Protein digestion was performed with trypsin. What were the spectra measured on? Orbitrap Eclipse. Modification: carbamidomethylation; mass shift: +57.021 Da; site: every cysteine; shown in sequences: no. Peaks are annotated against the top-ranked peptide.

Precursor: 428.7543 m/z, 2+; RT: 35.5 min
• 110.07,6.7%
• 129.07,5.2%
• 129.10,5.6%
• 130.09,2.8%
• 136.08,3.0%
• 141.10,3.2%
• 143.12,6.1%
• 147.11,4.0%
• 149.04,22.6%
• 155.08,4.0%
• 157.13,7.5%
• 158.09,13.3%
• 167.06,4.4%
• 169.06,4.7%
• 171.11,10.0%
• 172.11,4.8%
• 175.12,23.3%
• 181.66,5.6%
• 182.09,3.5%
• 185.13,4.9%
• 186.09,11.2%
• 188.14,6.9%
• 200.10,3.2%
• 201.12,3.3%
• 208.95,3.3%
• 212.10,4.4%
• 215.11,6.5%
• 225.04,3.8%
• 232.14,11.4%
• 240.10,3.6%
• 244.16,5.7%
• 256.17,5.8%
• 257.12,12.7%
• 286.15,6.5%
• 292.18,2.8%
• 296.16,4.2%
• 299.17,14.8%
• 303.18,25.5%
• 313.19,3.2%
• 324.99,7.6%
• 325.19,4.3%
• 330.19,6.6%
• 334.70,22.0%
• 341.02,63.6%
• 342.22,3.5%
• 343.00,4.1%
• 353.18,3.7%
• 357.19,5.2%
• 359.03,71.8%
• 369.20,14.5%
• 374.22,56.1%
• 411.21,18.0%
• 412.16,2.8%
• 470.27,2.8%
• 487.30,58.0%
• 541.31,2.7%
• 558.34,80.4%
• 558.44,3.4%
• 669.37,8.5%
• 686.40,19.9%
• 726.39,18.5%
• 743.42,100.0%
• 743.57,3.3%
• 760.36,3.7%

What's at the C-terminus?
R, that is, arginine.

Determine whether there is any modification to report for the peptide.
No, none.

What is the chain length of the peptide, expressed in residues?
It contains 9 residues.

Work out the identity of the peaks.
y1: 175.12
y2: 232.14
y3: 303.18
y4: 374.22
y5: 487.30
y6: 558.34
y7: 686.40
y8: 743.42
b2: 171.11
b3: 299.17
y1-NH3: 158.09
y2-NH3: 215.11
y3-NH3: 286.15
y4-NH3: 357.19
y5-NH3: 470.27
y6-NH3: 541.31
y7-NH3: 669.37
y8-NH3: 726.39
b4-NH3: 353.18
a2: 143.12
internal-AG: 129.07
internal-AL-CO: 157.13
internal-QA-CO: 172.11
internal-AL: 185.13
internal-GQ: 186.09
internal-QA: 200.10
internal-ALA: 256.17
internal-GQA: 257.12
internal-QAL: 313.19

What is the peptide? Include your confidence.
IGQALAAGR - confident

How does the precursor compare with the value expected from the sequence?
Calc. m/z 428.7536, error +1.6 ppm.